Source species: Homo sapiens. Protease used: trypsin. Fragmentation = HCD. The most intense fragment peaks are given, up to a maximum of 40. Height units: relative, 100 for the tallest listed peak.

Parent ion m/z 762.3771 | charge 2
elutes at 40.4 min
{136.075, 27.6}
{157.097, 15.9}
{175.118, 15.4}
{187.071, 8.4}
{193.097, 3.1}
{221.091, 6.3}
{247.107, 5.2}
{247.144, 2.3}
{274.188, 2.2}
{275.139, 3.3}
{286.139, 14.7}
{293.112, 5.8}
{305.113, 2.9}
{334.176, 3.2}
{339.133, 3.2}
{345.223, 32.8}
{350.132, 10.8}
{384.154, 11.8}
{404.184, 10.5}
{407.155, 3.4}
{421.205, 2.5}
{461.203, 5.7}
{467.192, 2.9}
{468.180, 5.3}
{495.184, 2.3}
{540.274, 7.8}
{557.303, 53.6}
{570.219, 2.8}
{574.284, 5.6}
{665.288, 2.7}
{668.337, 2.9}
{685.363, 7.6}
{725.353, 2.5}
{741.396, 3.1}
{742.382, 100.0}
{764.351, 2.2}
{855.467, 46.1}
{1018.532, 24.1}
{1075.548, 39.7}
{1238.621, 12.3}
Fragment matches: immonium Y at 136.075 | b2 at 157.097 | y1 at 175.118 | internal-GE at 187.071 | internal-YG-CO at 193.097 | internal-YG at 221.091 | y2 at 274.188 | b3 at 286.139 | internal-EY at 293.112 | internal-GYL at 334.176 | y3 at 345.223 | internal-GEY at 350.132 | internal-YGY at 384.154 | internal-GEYG at 407.155 | y5-NH3 at 540.274 | y5 at 557.303 | y6-NH3 at 668.337 | y6 at 685.363 | y7-NH3 at 725.353 | y7 at 742.382 | b7-H2O at 764.351 | y8 at 855.467 | y9 at 1018.532 | y10 at 1075.548 | y11 at 1238.621
Best hit: VGEYGYLGQPN[+0.9840]AVR
Reliability: 99%
Could also be: none found
Chemical formula: C68H102N18O22
Precursor error: -1.3 ppm
Protein match: Homeobox protein Hox-A1 (HOXA1, P49639)
Position in protein: 220-233
Protein's organism: Homo sapiens